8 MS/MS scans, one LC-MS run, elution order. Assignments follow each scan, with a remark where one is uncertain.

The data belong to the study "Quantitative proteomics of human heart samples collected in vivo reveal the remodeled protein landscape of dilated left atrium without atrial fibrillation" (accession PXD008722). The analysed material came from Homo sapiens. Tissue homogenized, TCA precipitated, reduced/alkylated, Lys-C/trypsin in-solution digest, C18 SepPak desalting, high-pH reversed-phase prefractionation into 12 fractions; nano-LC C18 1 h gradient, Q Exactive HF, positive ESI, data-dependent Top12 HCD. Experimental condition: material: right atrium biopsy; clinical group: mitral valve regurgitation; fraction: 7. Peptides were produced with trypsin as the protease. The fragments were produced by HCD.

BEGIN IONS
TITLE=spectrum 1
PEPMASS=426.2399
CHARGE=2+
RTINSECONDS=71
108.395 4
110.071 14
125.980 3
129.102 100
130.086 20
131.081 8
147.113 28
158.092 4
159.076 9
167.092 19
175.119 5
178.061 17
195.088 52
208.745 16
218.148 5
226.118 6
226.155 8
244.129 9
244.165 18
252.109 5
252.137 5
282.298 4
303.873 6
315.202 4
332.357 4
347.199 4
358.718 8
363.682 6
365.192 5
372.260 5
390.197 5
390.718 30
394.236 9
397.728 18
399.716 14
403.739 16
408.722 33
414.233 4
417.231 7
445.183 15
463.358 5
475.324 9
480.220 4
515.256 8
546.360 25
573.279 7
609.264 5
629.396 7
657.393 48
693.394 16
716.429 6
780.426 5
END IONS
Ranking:
1. GHGLDKPK [98%]
Formula: C37H62N12O11 | Error: -1.0 ppm | Residues the ladder does not order: none
Peak assignments: 110.071 = immonium H | 129.102 = y1-H2O | 130.086 = y1-NH3 | 147.113 = y1 | 167.092 = a2 | 195.088 = b2 | 226.155 = y2-H2O | 244.165 = y2 | 252.109 = b3 | 365.192 = b4 | 372.260 = y3 | 397.728 = y7^2 | 414.233 = int(GLDK) | 417.231 = prec-H2O^2 | 480.220 = b5 | 657.393 = y6

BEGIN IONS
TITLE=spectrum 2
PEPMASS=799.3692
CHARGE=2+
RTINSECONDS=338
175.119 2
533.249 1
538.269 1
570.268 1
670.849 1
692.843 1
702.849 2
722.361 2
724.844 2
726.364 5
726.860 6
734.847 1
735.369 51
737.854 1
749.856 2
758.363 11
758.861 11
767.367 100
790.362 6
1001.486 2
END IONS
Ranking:
1. ETVEREKEQM(ox)M(ox)R [90%]
Formula: C62H108N20O25S2 | Error: +0.2 ppm | Residues the ladder does not order: T2-E4, R5-E8, Q9-M11
Peak assignments: 175.119 = y1 | 533.249 = y4-CH4SO | 538.269 = y8-CH4SO^2 | 570.268 = y8^2 | 702.849 = y11-CH4SO^2 | 734.847 = y11^2 | 767.367 = prec-CH4SO^2 | 790.362 = prec-H2O^2 | 1001.486 = b8

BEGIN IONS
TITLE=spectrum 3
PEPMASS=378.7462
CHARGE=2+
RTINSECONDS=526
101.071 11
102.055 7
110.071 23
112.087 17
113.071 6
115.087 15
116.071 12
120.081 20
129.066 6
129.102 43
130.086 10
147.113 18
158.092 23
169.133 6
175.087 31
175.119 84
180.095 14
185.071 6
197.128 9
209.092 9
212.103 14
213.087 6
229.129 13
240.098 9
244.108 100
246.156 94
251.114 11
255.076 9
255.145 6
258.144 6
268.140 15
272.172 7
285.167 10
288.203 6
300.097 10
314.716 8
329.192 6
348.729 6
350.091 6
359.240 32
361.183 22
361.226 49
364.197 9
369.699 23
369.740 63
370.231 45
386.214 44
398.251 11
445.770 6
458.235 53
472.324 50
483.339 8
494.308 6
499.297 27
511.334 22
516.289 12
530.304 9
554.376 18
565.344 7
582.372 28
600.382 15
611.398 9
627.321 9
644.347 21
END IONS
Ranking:
1. RALGALR [25%]
2. LRGAALR [5%]
3. ALRGALR [5%]
4. GLARALR [5%]
More than one peptide fits the precursor and some of the fragments.
Peak assignments (top candidate): 112.087 = immonium R-NH3 | 158.092 = y1-NH3 | 175.119 = y1 | 288.203 = y2 | 359.240 = y3 | 369.740 = prec-H2O^2 | 370.231 = prec-NH3^2 | 398.251 = b4 | 554.376 = a6 | 565.344 = b6-NH3 | 582.372 = b6 | 600.382 = y6

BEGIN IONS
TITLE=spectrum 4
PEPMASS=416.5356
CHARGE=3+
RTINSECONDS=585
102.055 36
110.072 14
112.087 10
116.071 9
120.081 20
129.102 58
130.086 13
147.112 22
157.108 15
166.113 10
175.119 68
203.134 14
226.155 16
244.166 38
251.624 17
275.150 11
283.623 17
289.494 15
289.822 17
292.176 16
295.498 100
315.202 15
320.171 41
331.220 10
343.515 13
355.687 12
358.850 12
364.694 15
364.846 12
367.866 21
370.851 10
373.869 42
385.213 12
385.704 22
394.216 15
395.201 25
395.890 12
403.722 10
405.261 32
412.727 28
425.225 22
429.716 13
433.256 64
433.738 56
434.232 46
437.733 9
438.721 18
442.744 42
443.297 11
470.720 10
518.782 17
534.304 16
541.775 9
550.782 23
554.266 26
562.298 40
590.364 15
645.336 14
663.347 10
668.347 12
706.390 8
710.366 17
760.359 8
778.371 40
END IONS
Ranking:
1. M(ox)PEM(ox)HFKAPK [90%]
Formula: C55H86N14O15S2 | Error: +0.9 ppm | Residues the ladder does not order: P2-E3, M4-H5
Peak assignments: 102.055 = immonium E | 110.072 = immonium H | 120.081 = immonium F | 129.102 = y1-H2O | 130.086 = y1-NH3 | 147.112 = y1 | 226.155 = y2-H2O | 244.166 = y2 | 315.202 = y3 | 395.201 = prec-CH4SO^3 | 437.733 = y7^2 | 443.297 = y4 | 518.782 = y9-CH4SO^2 | 541.775 = y9-H2O^2 | 550.782 = y9^2 | 590.364 = y5

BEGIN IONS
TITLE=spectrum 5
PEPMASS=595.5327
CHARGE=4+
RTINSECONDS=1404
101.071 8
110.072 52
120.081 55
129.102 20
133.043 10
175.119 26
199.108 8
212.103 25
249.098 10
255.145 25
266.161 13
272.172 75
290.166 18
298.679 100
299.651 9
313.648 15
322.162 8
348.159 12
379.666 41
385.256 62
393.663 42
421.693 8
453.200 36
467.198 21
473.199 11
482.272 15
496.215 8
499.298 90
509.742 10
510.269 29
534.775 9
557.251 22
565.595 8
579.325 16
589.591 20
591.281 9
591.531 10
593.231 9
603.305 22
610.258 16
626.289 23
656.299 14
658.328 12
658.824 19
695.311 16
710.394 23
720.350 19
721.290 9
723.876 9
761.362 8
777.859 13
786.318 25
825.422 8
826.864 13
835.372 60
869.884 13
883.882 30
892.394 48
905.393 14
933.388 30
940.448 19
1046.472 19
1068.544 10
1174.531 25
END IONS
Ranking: none found

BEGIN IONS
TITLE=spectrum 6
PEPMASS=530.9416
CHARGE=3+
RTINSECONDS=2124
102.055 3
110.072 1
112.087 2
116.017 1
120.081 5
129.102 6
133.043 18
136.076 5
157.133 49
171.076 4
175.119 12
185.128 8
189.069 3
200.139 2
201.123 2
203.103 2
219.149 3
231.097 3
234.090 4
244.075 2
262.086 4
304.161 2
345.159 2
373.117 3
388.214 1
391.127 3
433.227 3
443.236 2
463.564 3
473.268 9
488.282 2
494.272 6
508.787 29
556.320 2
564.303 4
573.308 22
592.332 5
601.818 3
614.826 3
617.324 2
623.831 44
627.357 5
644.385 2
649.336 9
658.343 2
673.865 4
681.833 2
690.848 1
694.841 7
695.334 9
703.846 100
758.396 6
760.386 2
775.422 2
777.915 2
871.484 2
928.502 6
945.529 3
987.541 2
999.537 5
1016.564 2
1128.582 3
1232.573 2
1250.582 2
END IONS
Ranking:
1. AIC(cam)TEAGLMALRER [99%]
Formula: C65H115N21O21S2 | Error: +0.7 ppm | Residues the ladder does not order: G7-L8, A10-R12
Peak assignments: 102.055 = immonium E | 112.087 = immonium R-NH3 | 133.043 = immonium C(cam) | 157.133 = a2 | 175.119 = y1 | 185.128 = b2 | 203.103 = int(TE-CO) | 231.097 = int(TE) | 234.090 = int(C(cam)T-CO) | 244.075 = int(C(cam)T-H2O) | 262.086 = int(C(cam)T) | 304.161 = y2 | 345.159 = b3 | 373.117 = int(C(cam)TE-H2O) | 388.214 = y6^2 | 391.127 = int(C(cam)TE) | 443.236 = y3-NH3 | 473.268 = y8^2 | 508.787 = y9^2 | 556.320 = y4-NH3 | 564.303 = y10-H2O^2 | 573.308 = y10^2 | 614.826 = y11-H2O^2 | 623.831 = y11^2 | 627.357 = y5-NH3 | 644.385 = y5 | 694.841 = y12-H2O^2 | 695.334 = y12-NH3^2 | 703.846 = y12^2 | 758.396 = y6-NH3 | 760.386 = y13^2 | 775.422 = y6 | 871.484 = y7-NH3 | 928.502 = y8-NH3 | 945.529 = y8 | 999.537 = y9-NH3 | 1016.564 = y9 | 1128.582 = y10-NH3

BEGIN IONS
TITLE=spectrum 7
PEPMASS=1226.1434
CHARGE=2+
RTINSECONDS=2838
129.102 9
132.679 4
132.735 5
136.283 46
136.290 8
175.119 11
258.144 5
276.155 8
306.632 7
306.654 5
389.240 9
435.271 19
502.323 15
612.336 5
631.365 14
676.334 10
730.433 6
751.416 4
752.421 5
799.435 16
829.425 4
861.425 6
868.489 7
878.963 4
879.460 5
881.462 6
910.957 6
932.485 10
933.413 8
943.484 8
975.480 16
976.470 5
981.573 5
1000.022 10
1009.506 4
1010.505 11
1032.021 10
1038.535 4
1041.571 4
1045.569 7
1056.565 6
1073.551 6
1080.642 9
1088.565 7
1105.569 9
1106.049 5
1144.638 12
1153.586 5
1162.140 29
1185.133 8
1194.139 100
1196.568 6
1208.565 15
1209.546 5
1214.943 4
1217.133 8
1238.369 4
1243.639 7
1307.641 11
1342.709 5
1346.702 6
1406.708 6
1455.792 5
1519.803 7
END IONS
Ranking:
1. LKATM(ox)DAGKLVSDEM(ox)VVELIEK [90%]
Formula: C105H183N25O37S2 | Error: +3.0 ppm | Residues the ladder does not order: L1-D6, A7-K9, S12-D13, E14-V16, E21-K22
Peak assignments: 129.102 = y1-H2O | 258.144 = y2-H2O | 276.155 = y2 | 389.240 = y3 | 502.323 = y4 | 612.336 = b6-CH4SO | 631.365 = y5 | 676.334 = b6 | 730.433 = y6 | 861.425 = b16^2 | 868.489 = b9-CH4SO | 910.957 = b17^2 | 932.485 = b9 | 975.480 = b18^2 | 981.573 = b10-CH4SO | 1010.505 = y18-H2O^2 | 1032.021 = b19^2 | 1045.569 = b10 | 1080.642 = b11-CH4SO | 1088.565 = b20^2 | 1105.569 = y9 | 1144.638 = b11 | 1194.139 = prec-CH4SO^2 | 1217.133 = prec-H2O^2 | 1243.639 = y11-CH4SO | 1307.641 = y11 | 1342.709 = y12-CH4SO | 1346.702 = b13 | 1406.708 = y12 | 1455.792 = y13-CH4SO | 1519.803 = y13

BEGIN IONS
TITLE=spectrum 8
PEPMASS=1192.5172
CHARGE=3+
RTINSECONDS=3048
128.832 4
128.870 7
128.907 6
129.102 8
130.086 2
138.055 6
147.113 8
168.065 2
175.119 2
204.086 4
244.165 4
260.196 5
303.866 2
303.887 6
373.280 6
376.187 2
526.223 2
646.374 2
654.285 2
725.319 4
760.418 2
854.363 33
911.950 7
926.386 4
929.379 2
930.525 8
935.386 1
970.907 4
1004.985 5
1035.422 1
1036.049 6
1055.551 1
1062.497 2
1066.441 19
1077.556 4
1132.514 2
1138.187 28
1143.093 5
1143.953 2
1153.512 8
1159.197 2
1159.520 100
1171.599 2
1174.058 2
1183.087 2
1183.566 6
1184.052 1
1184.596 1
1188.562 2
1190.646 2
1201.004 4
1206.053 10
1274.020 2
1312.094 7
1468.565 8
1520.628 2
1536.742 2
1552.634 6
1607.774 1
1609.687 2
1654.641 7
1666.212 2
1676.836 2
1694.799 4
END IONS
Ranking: no peptide assigned